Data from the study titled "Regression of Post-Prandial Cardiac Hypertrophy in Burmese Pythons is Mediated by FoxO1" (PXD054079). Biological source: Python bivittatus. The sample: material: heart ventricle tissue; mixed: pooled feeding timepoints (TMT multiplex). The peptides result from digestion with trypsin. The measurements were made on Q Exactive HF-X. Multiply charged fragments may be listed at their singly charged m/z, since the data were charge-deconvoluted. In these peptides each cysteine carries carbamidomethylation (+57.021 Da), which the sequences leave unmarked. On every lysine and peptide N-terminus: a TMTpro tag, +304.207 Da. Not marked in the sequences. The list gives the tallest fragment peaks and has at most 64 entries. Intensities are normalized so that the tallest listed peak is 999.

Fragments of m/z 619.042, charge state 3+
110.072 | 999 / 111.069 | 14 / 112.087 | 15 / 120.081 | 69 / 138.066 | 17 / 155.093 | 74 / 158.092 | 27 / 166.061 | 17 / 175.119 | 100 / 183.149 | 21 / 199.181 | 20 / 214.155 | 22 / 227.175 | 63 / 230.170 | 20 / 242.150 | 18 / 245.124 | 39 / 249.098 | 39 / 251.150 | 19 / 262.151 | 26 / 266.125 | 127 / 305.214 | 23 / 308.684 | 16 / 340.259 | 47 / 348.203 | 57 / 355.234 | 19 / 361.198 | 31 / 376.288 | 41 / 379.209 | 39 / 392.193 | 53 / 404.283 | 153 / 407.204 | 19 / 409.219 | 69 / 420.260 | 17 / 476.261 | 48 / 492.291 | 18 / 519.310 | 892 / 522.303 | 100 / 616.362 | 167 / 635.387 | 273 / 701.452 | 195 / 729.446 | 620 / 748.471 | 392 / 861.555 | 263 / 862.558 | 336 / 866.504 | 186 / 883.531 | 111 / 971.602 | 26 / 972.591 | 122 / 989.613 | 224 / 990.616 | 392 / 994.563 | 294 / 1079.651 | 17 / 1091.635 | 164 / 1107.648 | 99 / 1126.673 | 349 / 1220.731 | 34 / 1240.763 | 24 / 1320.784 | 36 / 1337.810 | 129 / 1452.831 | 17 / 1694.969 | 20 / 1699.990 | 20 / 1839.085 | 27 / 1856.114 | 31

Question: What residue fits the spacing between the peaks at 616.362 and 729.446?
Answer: Gap 113.084: leucine or isoleucine (L/I), residue mass 113.084.

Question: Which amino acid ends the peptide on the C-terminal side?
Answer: Arginine, written R.

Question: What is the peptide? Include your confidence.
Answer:
* VDPLHQLILLFSR, 0.99

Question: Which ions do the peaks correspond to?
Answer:
175.119: y1
262.151: y2
409.219: y3
522.303: y4
635.387: y5
748.471: y6
861.555: y7
989.613: y8
1126.673: y9
404.283: b1
519.310: b2
616.362: b3
729.446: b4
866.504: b5
994.563: b6
1107.648: b7
1220.731: b8
158.092: y1-NH3
245.124: y2-NH3
392.193: y3-NH3
971.602: y8-H2O
972.591: y8-NH3
376.288: a1
701.452: a4
1079.651: a7
199.181: internal LI-CO
214.155: internal QL-CO
227.175: internal LI
242.150: internal QL
251.150: internal LH
266.125: internal HQ
340.259: internal LIL
348.203: internal PLH
355.234: internal QLI
379.209: internal LHQ
476.261: internal PLHQ
492.291: internal LHQL
110.072: imm H
112.087: imm R-NH3
120.081: imm F
305.214: intact tag

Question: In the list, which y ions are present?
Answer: y1, y2, y3, y4, y5, y6, y7, y8 and y9.

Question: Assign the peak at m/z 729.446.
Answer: The ion observed at m/z 729.446 is b4. It represents the first 4 residues (VDPL), charge 1+.